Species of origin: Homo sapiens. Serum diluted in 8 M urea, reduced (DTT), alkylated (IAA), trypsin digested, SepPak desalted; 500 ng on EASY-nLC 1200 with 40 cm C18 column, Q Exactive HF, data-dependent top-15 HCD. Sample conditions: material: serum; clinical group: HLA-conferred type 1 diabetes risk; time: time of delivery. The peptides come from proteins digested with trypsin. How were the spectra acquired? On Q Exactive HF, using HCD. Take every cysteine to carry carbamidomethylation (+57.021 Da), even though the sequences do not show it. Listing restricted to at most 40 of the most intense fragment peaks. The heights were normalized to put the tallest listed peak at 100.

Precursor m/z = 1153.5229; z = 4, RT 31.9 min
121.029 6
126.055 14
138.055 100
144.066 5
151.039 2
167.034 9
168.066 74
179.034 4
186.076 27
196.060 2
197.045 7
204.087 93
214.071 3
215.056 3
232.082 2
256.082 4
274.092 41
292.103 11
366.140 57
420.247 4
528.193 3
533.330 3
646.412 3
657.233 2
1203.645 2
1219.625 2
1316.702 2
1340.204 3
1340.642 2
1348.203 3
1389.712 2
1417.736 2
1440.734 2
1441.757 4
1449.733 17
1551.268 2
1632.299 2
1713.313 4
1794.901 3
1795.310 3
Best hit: MVSHHNLTTGATLINEQWLLTTAK plus an N-glycan near 1931 Da; its composition is open, taking the precursor as the M+1 isotope peak
Certainty: 0.90
Peak labels: 420.247 = y4+, 533.330 = y5+, 646.412 = y6+, 1203.645 = y10+, 1316.702 = y11+, 138.055 = HexNAc fragment, 144.066 = HexNAc fragment, 168.066 = HexNAc-2H2O, 186.076 = HexNAc-H2O, 204.087 = HexNAc, 366.140 = HexHexNAc, 528.193 = Hex2HexNAc, 1340.204 = Y0++, 1441.757 = Y1++